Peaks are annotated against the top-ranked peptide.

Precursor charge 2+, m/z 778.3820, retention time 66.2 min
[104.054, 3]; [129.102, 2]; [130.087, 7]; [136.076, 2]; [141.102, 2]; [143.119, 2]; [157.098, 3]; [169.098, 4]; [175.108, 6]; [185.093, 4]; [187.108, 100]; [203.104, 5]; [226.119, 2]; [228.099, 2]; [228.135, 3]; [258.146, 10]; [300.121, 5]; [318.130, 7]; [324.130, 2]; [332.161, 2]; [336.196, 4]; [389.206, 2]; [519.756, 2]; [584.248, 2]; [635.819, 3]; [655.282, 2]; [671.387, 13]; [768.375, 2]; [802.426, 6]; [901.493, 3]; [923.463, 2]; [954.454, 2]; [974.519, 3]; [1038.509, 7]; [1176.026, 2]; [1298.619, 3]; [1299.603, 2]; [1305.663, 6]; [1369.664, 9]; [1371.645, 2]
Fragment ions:
mz,ion
104.054,imm(M)
136.076,imm(Y)
143.119,a2
169.098,y2-H2O
187.108,y2
228.135,b3
258.146,y3
324.130,int AHD
332.161,int PYA
519.756,b10++
1038.509,b10
1298.619,b12
1305.663,b13-CH4SO
1369.664,b13
Proposed peptide: GLGM(ox)QVIAHDPYAPA, probability 0.85
PTMs: oxidation on M4 | Formula: C69H106N18O21S | Mass error: -0.4 ppm | Source protein: D-3-phosphoglycerate dehydrogenase (AXG93_1333s1150, A0A176WQX5) | Position in protein: 249-263 | Species: Marchantia polymorpha | Precursor neutral mass: 1554.749 Da | Residues whose order the peaks leave open: G1-G3, M4-D10, P11-Y12, P14-A15

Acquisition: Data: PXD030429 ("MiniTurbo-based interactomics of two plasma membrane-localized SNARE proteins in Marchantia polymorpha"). The sample was sourced from Marchantia polymorpha. The protease used was trypsin. Spectra were recorded on Q Exactive using HCD fragmentation.